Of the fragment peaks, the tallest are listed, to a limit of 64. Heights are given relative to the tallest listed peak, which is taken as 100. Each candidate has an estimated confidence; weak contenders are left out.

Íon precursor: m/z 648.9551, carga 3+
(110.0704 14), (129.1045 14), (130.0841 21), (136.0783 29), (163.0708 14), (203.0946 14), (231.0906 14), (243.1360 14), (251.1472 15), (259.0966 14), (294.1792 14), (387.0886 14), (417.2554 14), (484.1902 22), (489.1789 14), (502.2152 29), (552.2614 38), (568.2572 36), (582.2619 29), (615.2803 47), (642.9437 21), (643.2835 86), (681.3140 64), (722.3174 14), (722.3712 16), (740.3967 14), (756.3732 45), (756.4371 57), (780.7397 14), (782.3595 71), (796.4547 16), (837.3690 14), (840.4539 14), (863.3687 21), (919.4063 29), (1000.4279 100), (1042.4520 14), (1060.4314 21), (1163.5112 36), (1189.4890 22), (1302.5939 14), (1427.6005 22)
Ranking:
* YDNHLLEDYTEEEFK | 0.99
Theoretical neutral mass: 1943.8425 Da
Precursor error: +0.5 ppm
Bond coverage: 8 of 14
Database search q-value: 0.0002
From protein: Ribonucleoside-diphosphate reductase 1 subunit alpha (nrdA, P00452)
Protein positions: 115-129
Taxon: Escherichia coli
Measured neutral mass: 1943.843 Da
Stretches of unproven order: Y1-L5, F14-K15
Explained peaks: {"y2 +FK": 294.1792, "y4 +EE": 552.2614, "y5 +E": 681.3140, "y6 +T": 782.3595, "y8 +DY": 1060.4314, "y9 +E": 1189.4890, "y10 +L": 1302.5939, "b5": 643.2835, "b6 +L": 756.3732, "b8 +ED": 1000.4279, "b9 +Y": 1163.5112, "b9++": 582.2619, "y1-NH3": 130.0841, "y8-H2O": 1042.4520, "parent-H2O+++": 642.9437, "int LE": 243.1360, "Imm-H": 110.0704, "Imm-Y": 136.0783}

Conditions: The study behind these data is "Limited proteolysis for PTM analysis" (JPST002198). Purified protein subjected to limited proteolysis with trypsin; peptides analysed by LC-MS/MS on a TripleTOF 5600. Protease for the digest: trypsin. Recorded on TripleTOF 5600.